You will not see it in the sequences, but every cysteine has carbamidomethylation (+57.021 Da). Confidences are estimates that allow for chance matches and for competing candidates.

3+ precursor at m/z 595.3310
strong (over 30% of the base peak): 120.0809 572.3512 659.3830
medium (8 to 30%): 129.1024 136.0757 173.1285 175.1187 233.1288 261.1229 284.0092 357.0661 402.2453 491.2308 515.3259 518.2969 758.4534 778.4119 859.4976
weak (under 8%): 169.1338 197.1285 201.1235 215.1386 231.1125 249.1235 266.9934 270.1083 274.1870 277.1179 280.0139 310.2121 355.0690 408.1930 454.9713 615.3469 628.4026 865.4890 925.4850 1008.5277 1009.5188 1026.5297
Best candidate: KFEIPYFTVSGIQVR
Confidence: 99%
Next best: -
Theoretical neutral mass: 1782.9669 Da; Precursor error: +2.4 ppm; Backbone bonds with an ion: 11 of 14; Source protein: AP-1 complex subunit mu-2 (AP1M2, Q9Y6Q5)
Annotation: y1 (175.1187) | y2 (274.1870) | y3 (402.2453) | y4 (515.3259) | y5 (572.3512) | y6 (659.3830) | y7 (758.4534) | y8 (859.4976) | b4 (518.2969) | b5 (615.3469) | b6 (778.4119) | b7 (925.4850) | b8 (1026.5297) | internal TV-CO (173.1285) | internal TV (201.1235) | internal FT-H2O (231.1125) | internal PY-CO (233.1288) | internal FT (249.1235) | internal PY (261.1229) | internal FE (277.1179) | internal PYF (408.1930) | imm(F) (120.0809) | imm(Y) (136.0757)

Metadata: Derived from Homo sapiens. How were the ions fragmented? By HCD.